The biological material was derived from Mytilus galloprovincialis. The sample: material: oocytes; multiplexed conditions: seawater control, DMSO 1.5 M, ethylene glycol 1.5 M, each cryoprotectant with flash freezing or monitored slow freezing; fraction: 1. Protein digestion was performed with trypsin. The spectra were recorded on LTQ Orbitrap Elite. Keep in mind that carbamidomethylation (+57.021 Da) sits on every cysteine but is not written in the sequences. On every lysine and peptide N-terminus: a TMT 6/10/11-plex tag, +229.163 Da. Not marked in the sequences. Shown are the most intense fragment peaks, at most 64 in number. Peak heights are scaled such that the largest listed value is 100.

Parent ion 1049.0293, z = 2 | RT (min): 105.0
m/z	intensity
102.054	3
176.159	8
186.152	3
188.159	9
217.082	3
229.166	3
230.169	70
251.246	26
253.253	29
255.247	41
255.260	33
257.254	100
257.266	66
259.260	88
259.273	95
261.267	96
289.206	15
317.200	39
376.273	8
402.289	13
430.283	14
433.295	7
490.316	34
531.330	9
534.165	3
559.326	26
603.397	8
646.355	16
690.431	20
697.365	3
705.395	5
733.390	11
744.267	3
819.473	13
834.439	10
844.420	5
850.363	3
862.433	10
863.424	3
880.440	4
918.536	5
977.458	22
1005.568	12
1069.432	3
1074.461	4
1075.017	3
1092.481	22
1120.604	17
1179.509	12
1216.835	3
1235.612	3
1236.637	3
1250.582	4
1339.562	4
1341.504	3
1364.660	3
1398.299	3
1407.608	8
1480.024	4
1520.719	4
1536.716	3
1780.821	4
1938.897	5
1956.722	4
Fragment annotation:
376.273,y1+
433.295,y2+
490.316,y3+
603.397,y4+
690.431,y5+
819.473,y6+
918.536,y7+
1005.568,y8+
1120.604,y9+
1235.612,y10+
1364.660,y11+
317.200,b1+
430.283,b2+
559.326,b3+
646.355,b4+
733.390,b5+
862.433,b6+
977.458,b7+
1092.481,b8+
1179.509,b9+
1407.608,b11+
1520.719,y13-H2O+
844.420,b6-H2O+
1074.461,b8-H2O+
289.206,a1+
402.289,a2+
531.330,a3+
705.395,a5+
834.439,a6+
102.054,imm. E
230.169,cleaved tag
Top hit: SIESSEN(deam)DSVESIGGK
Confidence in the match: almost certain
Runners-up: none
Monoisotopic mass: 2096.0527 Da
Error: -4.1 ppm
Explained intensity: 40%
Backbone bonds with an ion: 15 of 15
Protein's organism: Mytilus galloprovincialis
Neutral mass: 2096.044 Da
Stretches of unproven order: none